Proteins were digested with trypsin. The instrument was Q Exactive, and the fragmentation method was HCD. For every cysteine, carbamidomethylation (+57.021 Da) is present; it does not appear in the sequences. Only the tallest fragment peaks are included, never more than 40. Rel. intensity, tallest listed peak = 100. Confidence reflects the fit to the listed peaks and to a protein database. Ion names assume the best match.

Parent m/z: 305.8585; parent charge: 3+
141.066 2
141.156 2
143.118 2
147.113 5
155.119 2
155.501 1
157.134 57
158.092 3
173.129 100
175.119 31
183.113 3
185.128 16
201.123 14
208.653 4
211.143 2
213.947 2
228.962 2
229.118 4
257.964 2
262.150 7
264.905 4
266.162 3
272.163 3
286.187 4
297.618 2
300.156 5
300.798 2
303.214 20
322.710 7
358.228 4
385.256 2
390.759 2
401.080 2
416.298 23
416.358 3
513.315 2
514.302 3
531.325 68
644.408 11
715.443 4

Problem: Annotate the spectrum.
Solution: 173.129 a2, 531.325 y4, 157.134 int(LA-CO), 175.119 y1, 416.298 y3, 303.214 y2, 185.128 int(LA), 201.123 b2, 644.408 y5, 322.710 y5²⁺, 300.156 int(ALD), 208.653 y3²⁺, 358.228 y6²⁺, 286.187 y2-NH3, 229.118 int(LD), 715.443 y6, 158.092 y1-NH3, 514.302 y4-NH3, 272.163 b3, 183.113 b2-H2O, 266.162 y4²⁺, 513.315 y4-H2O

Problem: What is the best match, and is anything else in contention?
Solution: SLALDLKR, very high, 99%

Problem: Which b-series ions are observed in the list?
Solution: b2 and b3.

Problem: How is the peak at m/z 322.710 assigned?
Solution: Peak m/z 322.710 -> y5²⁺: the last 5 residues (LDLKR), charge 2+.

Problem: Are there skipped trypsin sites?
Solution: The count is 1, after K7.

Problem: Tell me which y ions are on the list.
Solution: y1, y2, y3, y4, y5 and y6.